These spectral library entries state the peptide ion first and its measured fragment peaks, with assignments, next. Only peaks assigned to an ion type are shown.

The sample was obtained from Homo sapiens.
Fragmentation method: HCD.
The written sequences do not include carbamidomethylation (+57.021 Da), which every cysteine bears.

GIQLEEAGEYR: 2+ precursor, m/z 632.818
136.077 = 2 = Imm-Y
143.119 = 54 = a(2)
171.114 = 33 = b(2)
175.120 = 11 = y(1)
187.073 = 3 = int(GE)
214.156 = 11 = int(IQ-CO)
225.125 = 8 = int(LE-H2O)
241.084 = 5 = int(EE-H2O)
242.151 = 10 = int(IQ)
243.135 = 2 = int(LE)
259.094 = 6 = int(EE)
271.178 = 3 = a(3)
299.174 = 67 = b(3)
321.158 = 5 = y(2)-NH3
330.132 = 2 = int(EEA)
338.184 = 38 = y(2)
353.185 = 3 = int(QLE-H2O)
371.196 = 4 = int(QLE)
384.262 = 3 = a(4)
412.259 = 8 = b(4)
467.228 = 5 = y(3)
500.238 = 3 = int(QLEE)
513.306 = 3 = a(5)
523.293 = 2 = b(5)-H2O
524.250 = 48 = y(4)
538.758 = 52 = y(9)-H2O 2+
541.302 = 3 = b(5)
547.763 = 2 = y(9) 2+
595.287 = 56 = y(5)
623.811 = 6 = parent-H2O 2+
706.318 = 5 = y(6)-H2O
724.331 = 68 = y(6)
835.370 = 12 = y(7)-H2O
853.375 = 100 = y(7)
966.459 = 95 = y(8)
1076.507 = 5 = y(9)-H2O
1077.495 = 22 = y(9)-NH3
1094.523 = 20 = y(9)
Confidence: firm

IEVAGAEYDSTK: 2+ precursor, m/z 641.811
101.071 = 13 = int(AG-CO)
102.055 = 11 = Imm-E
129.066 = 6 = int(AG)
129.102 = 37 = y(1)-H2O
130.086 = 10 = y(1)-NH3
136.076 = 24 = Imm-Y
143.118 = 22 = int(VA-CO)
147.112 = 16 = y(1)
171.113 = 13 = int(VA)
200.103 = 6 = int(AGA)
215.139 = 68 = a(2)
228.134 = 10 = int(VAG)
243.133 = 100 = b(2)
299.170 = 7 = int(VAGA)
300.154 = 6 = int(EVA)
335.192 = 11 = y(3)
342.202 = 13 = b(3)
450.221 = 10 = y(4)
613.279 = 19 = y(5)
742.319 = 9 = y(6)
813.355 = 10 = y(7)
870.383 = 38 = y(8)
941.417 = 39 = y(9)
1040.485 = 32 = y(10)
1169.512 = 6 = y(11)
Confidence: firm

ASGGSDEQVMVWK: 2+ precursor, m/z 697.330
129.103 = 38 = y(1)-H2O
130.087 = 25 = y(1)-NH3
131.082 = 21 = a(2)
141.066 = 10 = b(2)-H2O
147.113 = 47 = y(1)
159.077 = 22 = b(2)
198.088 = 26 = b(3)-H2O
202.084 = 13 = int(SGG)
216.099 = 8 = b(3)
316.165 = 13 = y(2)-NH3
333.192 = 100 = y(2)
432.261 = 40 = y(3)
563.303 = 33 = y(4)
662.369 = 28 = y(5)
790.429 = 21 = y(6)
919.477 = 28 = y(7)
1034.509 = 25 = y(8)
1121.538 = 11 = y(9)
1235.585 = 29 = y(11)
Confidence: firm

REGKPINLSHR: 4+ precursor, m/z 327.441
110.073 = 13 = Imm-H
112.089 = 13 = Imm-R-NH3
156.594 = 15 = y(2) 2+
157.110 = 12 = y(1)-H2O
175.121 = 60 = y(1)
183.151 = 71 = int(PI-CO)
186.125 = 11 = int(GK)
200.110 = 13 = y(3) 2+
200.141 = 6 = int(IN-CO)
211.146 = 25 = int(PI)
225.100 = 11 = int(SH)
228.137 = 6 = int(IN)
236.139 = 5 = b(4) 2+
256.653 = 4 = y(4) 2+
258.158 = 10 = a(2)
269.127 = 12 = b(2)-NH3
279.499 = 50 = y(7) 3+
284.666 = 14 = b(5) 2+
286.154 = 35 = b(2)
294.171 = 6 = y(2)-H2O
312.181 = 74 = y(2)
315.181 = 30 = a(3)
323.188 = 4 = parent-NH3 4+
325.163 = 16 = b(3)-H2O
325.192 = 15 = int(PIN)
341.210 = 21 = b(6) 2+
343.176 = 76 = b(3)
370.217 = 15 = y(6) 2+
381.202 = 20 = y(3)-H2O
389.718 = 49 = b(7)-NH3 2+
398.231 = 10 = b(7) 2+
399.214 = 100 = y(3)
418.745 = 38 = y(7) 2+
446.261 = 5 = b(8)-NH3 2+
454.246 = 17 = b(4)-NH3
471.274 = 62 = b(4)
512.300 = 30 = y(4)
608.333 = 5 = y(5)-H2O
609.321 = 13 = y(5)-NH3
626.342 = 98 = y(5)
739.430 = 27 = y(6)
Confidence: firm

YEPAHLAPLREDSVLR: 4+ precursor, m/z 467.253
110.072 = 35 = Imm-H
136.076 = 100 = Imm-Y
141.102 = 8 = int(PA-CO)
158.093 = 4 = y(1)-NH3
169.097 = 5 = int(PA)
175.119 = 22 = y(1)
181.109 = 4 = int(AH-CO)
209.104 = 10 = int(AH)
223.156 = 10 = int(HL-CO)
251.150 = 14 = int(HL)
265.119 = 62 = a(2)
271.177 = 4 = y(2)-NH3
288.204 = 4 = y(2)
293.114 = 14 = b(2)
306.156 = 11 = int(PAH)
322.188 = 5 = int(AHL)
419.241 = 5 = int(PAHL)
469.269 = 13 = y(12) 3+
474.304 = 25 = y(4)
490.278 = 4 = int(PAHLA)
525.298 = 3 = y(14) 3+
534.299 = 3 = y(9)-NH3 2+
542.810 = 18 = y(9) 2+
578.328 = 30 = y(10) 2+
589.332 = 4 = y(5)
598.258 = 2 = b(5)
611.315 = 4 = int(PLRED)
634.871 = 37 = y(11) 2+
703.400 = 11 = y(12) 2+
718.372 = 4 = y(6)
738.918 = 5 = y(13) 2+
Confidence: firm

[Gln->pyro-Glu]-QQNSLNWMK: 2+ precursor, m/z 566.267
129.102 = 37 = y(1)-H2O
130.086 = 35 = y(1)-NH3
147.113 = 56 = y(1)
159.091 = 15 = Imm-W
174.087 = 11 = int(NS-CO)
184.072 = 8 = int(NS-H2O)
202.082 = 14 = int(NS)
212.103 = 28 = a(2)
222.087 = 11 = b(2)-H2O
223.071 = 11 = b(2)-NH3
240.098 = 65 = b(2)
273.134 = 13 = int(NW-CO)
278.153 = 55 = y(2)
301.129 = 21 = int(NW)
337.113 = 21 = b(3)-NH3
354.141 = 27 = b(3)
413.178 = 10 = a(4)
414.215 = 11 = int(LNW)
423.162 = 86 = b(4)-H2O
432.169 = 14 = int(NWM)
441.172 = 35 = b(4)
464.232 = 47 = y(3)
536.248 = 11 = b(5)-H2O
557.754 = 8 = parent-NH3 2+
561.247 = 18 = y(4)-NH3
578.275 = 100 = y(4)
691.359 = 57 = y(5)
778.391 = 43 = y(6)
837.351 = 8 = b(7)-NH3
854.377 = 17 = b(7)
875.406 = 20 = y(7)-NH3
892.434 = 37 = y(7)
Confidence: firm